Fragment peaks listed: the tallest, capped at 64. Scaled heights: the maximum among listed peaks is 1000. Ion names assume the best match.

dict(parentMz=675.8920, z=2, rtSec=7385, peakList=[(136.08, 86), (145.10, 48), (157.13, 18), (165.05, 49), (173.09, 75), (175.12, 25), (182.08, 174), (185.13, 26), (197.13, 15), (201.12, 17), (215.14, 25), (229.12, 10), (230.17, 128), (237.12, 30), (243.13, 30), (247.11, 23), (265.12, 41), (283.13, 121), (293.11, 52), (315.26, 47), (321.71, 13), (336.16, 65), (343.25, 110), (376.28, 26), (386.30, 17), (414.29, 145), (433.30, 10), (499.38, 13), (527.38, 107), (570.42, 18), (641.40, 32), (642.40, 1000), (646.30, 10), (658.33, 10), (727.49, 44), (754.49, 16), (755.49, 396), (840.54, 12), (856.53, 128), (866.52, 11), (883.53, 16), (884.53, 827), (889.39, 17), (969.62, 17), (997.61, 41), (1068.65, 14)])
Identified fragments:
182.08  y1 +Y
283.13  y2 +T
343.25  b1 +[TMT6plex]-L
414.29  b2 +A
527.38  b3 +L
642.40  b4 +D
755.49  b5 +I
884.53  b6 +E
997.61  b7 +I
1068.65  b8 +A
265.12  y2-H2O
336.16  y3-H2O
866.52  b6-H2O
315.26  a1
386.30  a2
499.38  a3
727.49  a5
856.53  a6
969.62  a7
145.10  AT-CO internal
157.13  AL-CO internal
173.09  AT internal
185.13  AL internal
201.12  LD-CO internal
215.14  IE-CO internal
229.12  LD internal
243.13  IE internal
136.08  imm(Y)
230.17  whole tag
Call: [TMT6plex]-LALDIEIATY (leaning); alternatively [TMT6plex]-LALDLEIATY (doubtful)
Precursor neutral mass: 1349.769 Da

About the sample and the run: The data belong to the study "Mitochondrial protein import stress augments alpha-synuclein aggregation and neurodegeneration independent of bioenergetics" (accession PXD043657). Organism(s): Mus musculus. The sample: material: spinal cord, Triton X-100 insoluble fraction; extract: 0.5% Triton X-100 insoluble fraction. The protein sample was treated with trypsin for digestion. The peptides were measured on Orbitrap Fusion Lumos.